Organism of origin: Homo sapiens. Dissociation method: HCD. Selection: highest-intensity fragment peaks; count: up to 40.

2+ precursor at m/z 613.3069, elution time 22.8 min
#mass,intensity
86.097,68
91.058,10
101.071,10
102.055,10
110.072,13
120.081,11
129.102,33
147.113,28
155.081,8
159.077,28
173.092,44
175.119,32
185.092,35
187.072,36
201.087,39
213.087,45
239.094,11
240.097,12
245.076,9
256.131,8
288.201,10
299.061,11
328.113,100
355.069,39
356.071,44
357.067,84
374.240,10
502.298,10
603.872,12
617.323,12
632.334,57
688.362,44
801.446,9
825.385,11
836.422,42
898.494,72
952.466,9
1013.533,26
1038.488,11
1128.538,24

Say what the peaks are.
imm L/I at 86.10 | imm Q at 101.07 | y1-H2O at 129.10 | y1 at 147.11 | int AD-CO at 159.08 | a2 at 185.09 | int AD at 187.07 | b2 at 213.09 | b3 at 328.11 | y3 at 374.24 | y4 at 502.30 | y5 at 617.32 | y6 at 688.36 | y7 at 801.45 | y8 at 898.49 | y9 at 1013.53 | y10 at 1128.54

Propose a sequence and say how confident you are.
PDDPLADQNIK - near certain, 99%

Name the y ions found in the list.
y1, y3, y4, y5, y6, y7, y8, y9 and y10.

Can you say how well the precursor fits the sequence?
The calculated m/z is 613.3066, so the error is +0.5 ppm.